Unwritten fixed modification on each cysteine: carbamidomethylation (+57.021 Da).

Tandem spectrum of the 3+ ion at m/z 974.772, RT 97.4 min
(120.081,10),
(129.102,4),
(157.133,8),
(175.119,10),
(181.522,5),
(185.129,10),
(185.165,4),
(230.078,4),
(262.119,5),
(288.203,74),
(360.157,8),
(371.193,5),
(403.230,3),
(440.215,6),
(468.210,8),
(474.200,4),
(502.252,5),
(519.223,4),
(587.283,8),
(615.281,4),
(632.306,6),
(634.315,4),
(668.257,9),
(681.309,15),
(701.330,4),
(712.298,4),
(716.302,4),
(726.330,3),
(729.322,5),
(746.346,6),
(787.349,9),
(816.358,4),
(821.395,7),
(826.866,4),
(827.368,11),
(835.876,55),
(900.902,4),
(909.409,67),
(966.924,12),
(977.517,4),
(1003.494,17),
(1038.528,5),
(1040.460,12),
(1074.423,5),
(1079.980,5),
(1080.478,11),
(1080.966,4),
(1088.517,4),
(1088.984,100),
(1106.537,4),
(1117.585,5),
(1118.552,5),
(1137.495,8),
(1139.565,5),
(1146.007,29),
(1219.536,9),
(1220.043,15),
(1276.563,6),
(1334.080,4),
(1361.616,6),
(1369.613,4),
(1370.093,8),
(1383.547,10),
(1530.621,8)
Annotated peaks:
m/z 175.119: y1
m/z 288.203: y2
m/z 403.230: y3
m/z 1003.494: y7
m/z 502.252: y7++
m/z 1361.616: y10
m/z 681.309: y10++
m/z 787.349: y12++
m/z 835.876: y13++
m/z 909.409: y14++
m/z 966.924: y15++
m/z 1040.460: y16++
m/z 1088.984: y17++
m/z 1146.007: y18++
m/z 1219.536: y19++
m/z 1276.563: y20++
m/z 1334.080: y21++
m/z 185.129: b2
m/z 371.193: b4
m/z 632.306: b6
m/z 746.346: b7
m/z 826.866: y13-H2O++
m/z 827.368: y13-NH3++
m/z 900.902: y14-NH3++
m/z 1079.980: y17-H2O++
m/z 1080.478: y17-NH3++
m/z 1137.495: y18-NH3++
m/z 468.210: b5-NH3
m/z 615.281: b6-NH3
m/z 729.322: b7-NH3
m/z 157.133: a2
m/z 230.078: internal DN
m/z 262.119: internal NF
m/z 360.157: internal PFD
m/z 474.200: internal NPFD
m/z 668.257: internal PPDNED
m/z 701.330: internal PFDFPP
m/z 120.081: imm. F
m/z 1220.043: y19++ isotope
Proposed sequence: LAADNFNPFDFPPDNEDWREEDLR
Confidence in the match: 99%
Modifications: none
Formula: C130H180N34O44
Theoretical neutral mass: 2921.2893 Da
Bonds covered: 16 of 23
From protein: Protein TIC 100 (KIW84_057159, A0A9D4X3G5)
Taxon: Pisum sativum
Neutral mass: 2921.294 Da

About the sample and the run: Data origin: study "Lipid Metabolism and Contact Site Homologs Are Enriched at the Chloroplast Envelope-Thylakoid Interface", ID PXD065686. This sample is of Lathyrus oleraceus origin. Recorded for this sample: material: chloroplast membrane fraction; extract: sucrose gradient membrane fraction, in-gel tryptic digest. Digested with trypsin. Note that the instrument was Orbitrap Eclipse.